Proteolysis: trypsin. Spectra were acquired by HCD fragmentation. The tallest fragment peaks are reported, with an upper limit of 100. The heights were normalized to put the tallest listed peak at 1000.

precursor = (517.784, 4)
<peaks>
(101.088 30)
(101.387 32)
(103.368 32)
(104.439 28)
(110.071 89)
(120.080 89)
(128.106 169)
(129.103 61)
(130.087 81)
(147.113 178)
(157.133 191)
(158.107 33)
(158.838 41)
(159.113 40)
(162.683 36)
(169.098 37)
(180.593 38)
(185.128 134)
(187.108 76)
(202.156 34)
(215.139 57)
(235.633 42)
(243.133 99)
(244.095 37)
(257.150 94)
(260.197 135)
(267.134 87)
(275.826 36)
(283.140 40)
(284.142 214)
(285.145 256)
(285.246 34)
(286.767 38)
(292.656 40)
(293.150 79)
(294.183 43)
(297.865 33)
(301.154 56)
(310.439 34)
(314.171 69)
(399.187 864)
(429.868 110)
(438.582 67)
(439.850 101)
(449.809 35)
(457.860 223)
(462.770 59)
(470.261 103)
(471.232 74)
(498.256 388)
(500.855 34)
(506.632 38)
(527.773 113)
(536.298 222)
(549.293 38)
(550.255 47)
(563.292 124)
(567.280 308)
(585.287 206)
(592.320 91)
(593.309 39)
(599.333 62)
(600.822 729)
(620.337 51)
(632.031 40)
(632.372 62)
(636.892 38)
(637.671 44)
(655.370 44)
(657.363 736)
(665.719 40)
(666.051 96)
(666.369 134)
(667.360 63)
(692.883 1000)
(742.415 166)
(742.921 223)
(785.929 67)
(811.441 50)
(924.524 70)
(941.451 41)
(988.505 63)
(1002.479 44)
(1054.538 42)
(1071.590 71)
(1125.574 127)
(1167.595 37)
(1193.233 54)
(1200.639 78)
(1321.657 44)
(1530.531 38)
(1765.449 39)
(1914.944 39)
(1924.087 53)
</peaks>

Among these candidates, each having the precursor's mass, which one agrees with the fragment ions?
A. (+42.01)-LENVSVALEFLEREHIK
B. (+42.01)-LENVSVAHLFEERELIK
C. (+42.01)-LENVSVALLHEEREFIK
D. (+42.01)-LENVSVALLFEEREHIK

A, (+42.01)-LENVSVALEFLEREHIK. b and y ion matches: 18 for A, 11 for B, 14 for C and 15 for D.

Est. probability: 0.99
Labelled peaks: 147.11 (y1), 260.20 (y2), 811.44 (y6), 924.52 (y7), 462.77 (y7(2+)), 1071.59 (y8), 536.30 (y8(2+)), 1200.64 (y9), 600.82 (y9(2+)), 657.36 (y10(2+)), 438.58 (y10(3+)), 692.88 (y11(2+)), 742.42 (y12(2+)), 785.93 (y13(2+)), 285.15 (b2), 399.19 (b3), 498.26 (b4), 585.29 (b5), 129.10 (y1-H2O), 130.09 (y1-NH3), 267.13 (b2-H2O), 567.28 (b5-H2O), 128.11 (a1), 257.15 (a2), 470.26 (a4), 157.13 (int AL-CO), 159.11 (int VS-CO), 169.10 (int VS-H2O), 185.13 (int AL), 187.11 (int VS), 215.14 (int LE-CO), 243.13 (int LE), 244.10 (int EN), 314.17 (int ALE), 110.07 (H immonium), 120.08 (F immonium), 742.92 (y12(2+)+i)